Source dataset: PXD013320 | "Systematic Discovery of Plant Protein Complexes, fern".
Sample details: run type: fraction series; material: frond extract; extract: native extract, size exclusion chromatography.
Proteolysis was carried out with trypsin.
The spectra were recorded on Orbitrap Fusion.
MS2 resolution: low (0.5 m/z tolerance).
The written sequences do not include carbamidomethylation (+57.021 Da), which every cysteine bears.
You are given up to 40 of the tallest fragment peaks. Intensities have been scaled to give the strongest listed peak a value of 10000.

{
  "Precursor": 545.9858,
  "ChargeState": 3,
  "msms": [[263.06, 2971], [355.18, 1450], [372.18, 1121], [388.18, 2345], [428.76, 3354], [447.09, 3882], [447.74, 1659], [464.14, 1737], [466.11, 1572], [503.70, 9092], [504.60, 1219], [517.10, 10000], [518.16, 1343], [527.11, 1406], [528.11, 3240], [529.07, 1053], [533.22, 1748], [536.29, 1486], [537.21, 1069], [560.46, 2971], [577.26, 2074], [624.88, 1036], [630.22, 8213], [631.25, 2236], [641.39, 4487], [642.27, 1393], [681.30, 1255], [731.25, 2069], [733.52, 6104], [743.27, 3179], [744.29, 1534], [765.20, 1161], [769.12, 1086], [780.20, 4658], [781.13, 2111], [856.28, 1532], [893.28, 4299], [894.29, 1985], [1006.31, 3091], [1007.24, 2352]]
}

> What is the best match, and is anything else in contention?
* VAALPDGGVLLLENVR (0.99)

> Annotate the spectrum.
355.18 (b4), 372.18 (y6²⁺), 388.18 (y3), 428.76 (y7²⁺), 447.09 (b10²⁺), 503.70 (b11²⁺), 517.10 (y4), 518.16 (y4 iso1), 560.46 (b12²⁺), 624.88 (b13²⁺), 630.22 (y5), 631.25 (y5 iso1), 641.39 (y12²⁺), 681.30 (b8), 731.25 (b15²⁺), 733.52 (y14²⁺), 743.27 (y6), 744.29 (y6 iso1), 769.12 (y15²⁺), 780.20 (b9), 781.13 (b9 iso1), 856.28 (y7), 893.28 (b10), 894.29 (b10 iso1), 1006.31 (b11), 1007.24 (b11 iso1)